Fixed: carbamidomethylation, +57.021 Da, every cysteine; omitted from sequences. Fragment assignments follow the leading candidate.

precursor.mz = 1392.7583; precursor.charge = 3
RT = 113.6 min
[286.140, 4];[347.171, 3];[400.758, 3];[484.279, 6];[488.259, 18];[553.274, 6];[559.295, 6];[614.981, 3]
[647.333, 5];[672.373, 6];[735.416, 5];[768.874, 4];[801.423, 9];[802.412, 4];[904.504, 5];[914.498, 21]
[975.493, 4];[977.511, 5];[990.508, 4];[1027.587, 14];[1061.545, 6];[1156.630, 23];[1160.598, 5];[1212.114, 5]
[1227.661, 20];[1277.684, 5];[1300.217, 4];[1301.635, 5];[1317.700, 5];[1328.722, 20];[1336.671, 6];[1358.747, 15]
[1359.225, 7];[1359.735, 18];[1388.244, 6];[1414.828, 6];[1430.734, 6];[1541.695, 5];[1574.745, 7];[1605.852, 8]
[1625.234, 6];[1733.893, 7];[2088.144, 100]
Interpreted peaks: 488.26 y5, 559.30 y6, 672.37 y7, 801.42 y8, 914.50 y9, 1027.59 y10, 1156.63 y11, 1227.66 y12, 1328.72 y13, 1733.89 y16, 2088.14 y20, 1277.68 b24-H2O^2+, 1359.23 b25-H2O^2+, 1359.74 b25-H2O^2+ M+1
Best candidate: (ac)-LLRKGNYAERVGAGAPVYMAAVLEYLTAEILELAGNAAR (90%)
Chemical formula: C187H303N51O55S
Monoisotopic mass: 4175.2201 Da
Matched intensity: 64%
Cleavages seen: 11 of 38
Neutral mass: 4175.253 Da

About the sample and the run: Sample organism: Homo sapiens. Proteins were proteolysed with trypsin. Fragmentation by HCD.